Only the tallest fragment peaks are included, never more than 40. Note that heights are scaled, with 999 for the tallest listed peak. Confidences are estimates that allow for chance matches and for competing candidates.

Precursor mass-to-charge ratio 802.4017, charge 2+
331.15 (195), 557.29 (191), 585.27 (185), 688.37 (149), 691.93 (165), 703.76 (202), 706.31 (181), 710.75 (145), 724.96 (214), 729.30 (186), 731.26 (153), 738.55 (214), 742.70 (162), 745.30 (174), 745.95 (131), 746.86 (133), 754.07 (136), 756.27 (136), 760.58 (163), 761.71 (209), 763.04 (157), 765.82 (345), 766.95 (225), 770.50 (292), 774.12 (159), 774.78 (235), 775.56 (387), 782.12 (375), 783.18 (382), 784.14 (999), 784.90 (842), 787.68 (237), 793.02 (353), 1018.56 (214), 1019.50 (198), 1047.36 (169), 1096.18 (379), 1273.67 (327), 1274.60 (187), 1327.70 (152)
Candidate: unknown
Neutral mass: 1602.789 Da

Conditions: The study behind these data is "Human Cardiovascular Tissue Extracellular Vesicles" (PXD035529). Conditions of this sample: organism: Homo sapiens; material: carotid artery tissue extracellular vesicles. Proteins were subjected to digestion with trypsin. MS2 spectra: CID, acquired on Orbitrap Fusion Lumos. Fragment m/z values are accurate only to about 0.5.